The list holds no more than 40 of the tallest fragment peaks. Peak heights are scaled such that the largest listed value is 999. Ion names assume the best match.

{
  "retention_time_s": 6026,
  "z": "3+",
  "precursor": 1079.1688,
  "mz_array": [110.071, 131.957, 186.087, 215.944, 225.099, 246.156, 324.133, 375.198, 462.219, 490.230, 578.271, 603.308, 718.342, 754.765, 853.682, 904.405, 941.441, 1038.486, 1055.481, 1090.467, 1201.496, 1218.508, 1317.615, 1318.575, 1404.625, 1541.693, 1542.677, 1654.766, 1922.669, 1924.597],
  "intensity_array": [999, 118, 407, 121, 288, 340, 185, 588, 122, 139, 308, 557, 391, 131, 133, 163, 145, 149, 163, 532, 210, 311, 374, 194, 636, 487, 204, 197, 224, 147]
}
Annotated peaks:
mz,ion
110.071,imm(H)
186.087,b(2)
225.099,internal SH
246.156,y(2)
375.198,y(3)
462.219,b(9)-H2O^2+
490.230,y(4)
578.271,b(6)
603.308,y(5)
718.342,y(6)
904.405,y(8)
941.441,b(9)
1055.481,b(10)
1090.467,y(10)
1201.496,y(11)-NH3
1218.508,y(11)
1317.615,y(12)
1404.625,y(13)
1541.693,y(14)
1654.766,y(15)
Best match: ANPSHASLYNALQDVLHSVQGEADDLDEAR [90%]
Modified residues: none
Formula: C136H211N41O51
Explained intensity: 82%
Bonds covered: 16 of 29
Precursor neutral mass: 3234.485 Da
Residues the ladder does not order: A1-N2, P3-A6, S7-Y9, A11-V15, G21-E22, A23-D24, A29-R30

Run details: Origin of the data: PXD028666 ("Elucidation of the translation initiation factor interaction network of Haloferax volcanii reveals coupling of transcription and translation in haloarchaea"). The sample is from Haloferax volcanii. The sample: material: cytoplasmic extract, nickel affinity eluate; extract: His6-tag co-affinity isolation, tryptic digest. The digestion used trypsin. These are HCD spectra acquired on LTQ Orbitrap Velos.